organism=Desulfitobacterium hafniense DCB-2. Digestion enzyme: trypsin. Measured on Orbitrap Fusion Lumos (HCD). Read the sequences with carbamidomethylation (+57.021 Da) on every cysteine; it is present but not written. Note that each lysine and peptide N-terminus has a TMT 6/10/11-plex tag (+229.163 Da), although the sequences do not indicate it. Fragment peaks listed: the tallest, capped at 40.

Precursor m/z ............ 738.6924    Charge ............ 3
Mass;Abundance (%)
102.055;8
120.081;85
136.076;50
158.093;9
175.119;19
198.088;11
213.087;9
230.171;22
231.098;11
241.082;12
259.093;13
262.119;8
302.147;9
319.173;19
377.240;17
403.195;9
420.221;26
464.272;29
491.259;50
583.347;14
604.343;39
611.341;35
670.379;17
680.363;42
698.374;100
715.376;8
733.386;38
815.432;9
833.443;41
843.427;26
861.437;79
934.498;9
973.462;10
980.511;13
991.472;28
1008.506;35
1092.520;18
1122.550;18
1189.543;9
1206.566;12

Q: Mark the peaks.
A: {"175.119": "y1 +R", "319.173": "y3 +GS", "420.221": "y4 +T", "491.259": "y5 +A", "604.343": "y6 +I", "733.386": "y7 +E", "991.472": "y9 +EE", "1092.520": "y10 +T", "1206.566": "y11 +N", "377.240": "b1 +F", "464.272": "b2 +S", "611.341": "b3 +F", "698.374": "b4 +S", "861.437": "b5 +Y", "1008.506": "b6 +F", "1122.550": "b7 +N", "158.093": "y1-NH3", "302.147": "y3-NH3", "403.195": "y4-NH3", "715.376": "y7-H2O", "973.462": "y9-H2O", "1189.543": "y11-NH3", "680.363": "b4-H2O", "843.427": "b5-H2O", "583.347": "a3", "670.379": "a4", "833.443": "a5", "980.511": "a6", "213.087": "internal TE-H2O", "231.098": "internal TE", "241.082": "internal EE-H2O", "259.093": "internal EE", "262.119": "internal FN", "102.055": "Imm-E", "120.081": "Imm-F", "136.076": "Imm-Y", "230.171": "cleaved tag"}

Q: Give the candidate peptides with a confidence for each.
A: FSFSYFNTEEEIATGSR
How sure: 0.99

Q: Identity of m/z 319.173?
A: The ion observed at m/z 319.173 is y3. It represents the last 3 residues (GSR), charge 1+.

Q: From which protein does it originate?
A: cysteine desulfurase (Dhaf_3910, B8FSD7), residues 349 to 365.

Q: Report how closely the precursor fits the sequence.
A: Using the theoretical m/z of 738.6899, one obtains an error of +3.3 ppm.

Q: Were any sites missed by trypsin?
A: No missed cleavages.